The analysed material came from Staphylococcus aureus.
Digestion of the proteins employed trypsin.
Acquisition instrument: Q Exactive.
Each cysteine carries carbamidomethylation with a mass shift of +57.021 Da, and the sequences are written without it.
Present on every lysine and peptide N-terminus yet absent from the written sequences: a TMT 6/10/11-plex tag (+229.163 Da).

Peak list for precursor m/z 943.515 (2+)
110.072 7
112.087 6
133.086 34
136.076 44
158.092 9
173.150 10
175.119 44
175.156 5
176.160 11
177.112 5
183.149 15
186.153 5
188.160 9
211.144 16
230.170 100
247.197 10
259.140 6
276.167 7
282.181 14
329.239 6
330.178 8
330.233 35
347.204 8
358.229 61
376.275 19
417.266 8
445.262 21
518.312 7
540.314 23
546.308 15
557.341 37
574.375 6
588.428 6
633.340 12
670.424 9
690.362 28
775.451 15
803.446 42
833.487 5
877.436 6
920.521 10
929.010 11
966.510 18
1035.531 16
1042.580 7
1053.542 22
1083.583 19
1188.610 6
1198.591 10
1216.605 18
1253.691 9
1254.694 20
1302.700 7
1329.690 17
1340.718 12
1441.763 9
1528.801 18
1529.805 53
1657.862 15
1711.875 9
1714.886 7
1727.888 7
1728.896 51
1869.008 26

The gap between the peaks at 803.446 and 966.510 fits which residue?
The difference is 163.064, which corresponds to tyrosine (Y), residue mass 163.063.

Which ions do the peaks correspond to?
y1+ = 175.119; y2+ = 276.167; y3+ = 347.204; y5+ = 557.341; y6+ = 670.424; y7+ = 833.487; y8+ = 920.521; y9+ = 1083.583; y11+ = 1253.691; y12+ = 1340.718; y13+ = 1441.763; y14+ = 1528.801; b1+ = 358.229; b2+ = 445.262; b3+ = 546.308; b4+ = 633.340; b5+ = 690.362; b6+ = 803.446; b7+ = 966.510; b8+ = 1053.542; b9+ = 1216.605; b10+ = 1329.690; y1-NH3+ = 158.092; y2-NH3+ = 259.140; y3-NH3+ = 330.178; y5-NH3+ = 540.314; b8-H2O+ = 1035.531; b9-H2O+ = 1198.591; a1+ = 330.233; a2+ = 417.266; a3+ = 518.312; a6+ = 775.451; a9+ = 1188.610; LP-CO internal = 183.149; LP internal = 211.144; PLA internal = 282.181; immonium R-NH3 = 112.087; immonium Y = 136.076; intact tag = 230.170

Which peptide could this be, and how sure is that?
{"QSTSGIYSYLPLATR": "99%"}

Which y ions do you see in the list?
y1, y2, y3, y5, y6, y7, y8, y9, y11, y12, y13 and y14.